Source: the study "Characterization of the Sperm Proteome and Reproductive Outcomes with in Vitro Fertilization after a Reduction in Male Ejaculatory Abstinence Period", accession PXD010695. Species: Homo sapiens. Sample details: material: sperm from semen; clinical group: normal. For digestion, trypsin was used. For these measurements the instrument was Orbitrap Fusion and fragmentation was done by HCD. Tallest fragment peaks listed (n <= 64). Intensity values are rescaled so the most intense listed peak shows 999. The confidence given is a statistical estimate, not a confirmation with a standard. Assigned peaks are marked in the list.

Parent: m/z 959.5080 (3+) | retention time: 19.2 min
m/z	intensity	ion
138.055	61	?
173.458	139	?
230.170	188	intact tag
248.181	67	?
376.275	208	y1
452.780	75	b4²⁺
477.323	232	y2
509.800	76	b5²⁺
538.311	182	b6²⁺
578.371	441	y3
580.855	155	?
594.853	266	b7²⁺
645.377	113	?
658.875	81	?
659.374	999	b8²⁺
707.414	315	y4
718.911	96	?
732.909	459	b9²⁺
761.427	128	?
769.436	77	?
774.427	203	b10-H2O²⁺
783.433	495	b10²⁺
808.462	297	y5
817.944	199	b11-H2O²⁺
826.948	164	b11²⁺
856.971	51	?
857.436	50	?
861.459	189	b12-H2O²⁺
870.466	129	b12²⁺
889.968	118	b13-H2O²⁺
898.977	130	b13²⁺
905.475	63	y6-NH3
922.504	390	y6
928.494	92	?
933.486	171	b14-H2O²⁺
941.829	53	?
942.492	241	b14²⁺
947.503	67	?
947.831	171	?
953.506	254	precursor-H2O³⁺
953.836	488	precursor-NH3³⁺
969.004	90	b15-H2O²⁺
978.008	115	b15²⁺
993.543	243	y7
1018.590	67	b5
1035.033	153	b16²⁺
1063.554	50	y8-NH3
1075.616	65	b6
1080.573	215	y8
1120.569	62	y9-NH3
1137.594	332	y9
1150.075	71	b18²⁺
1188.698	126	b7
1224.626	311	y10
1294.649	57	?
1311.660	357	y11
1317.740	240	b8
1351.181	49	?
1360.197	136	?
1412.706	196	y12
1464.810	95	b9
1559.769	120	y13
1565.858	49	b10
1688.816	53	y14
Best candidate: [TMT6plex]-TK[TMT6plex]SENGLEFTSSGSANTETTK[TMT6plex] - 0.98
Formula: C113[13C]12H205N28[15N]3O45
Theoretical neutral mass: 2875.5019 Da
Bond coverage: 17 of 20
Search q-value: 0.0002
Protein match: Non-selective voltage-gated ion channel VDAC1 (VDAC1, P21796)
Protein positions: 33-53
Order not fixed by the main ion series: T1-E4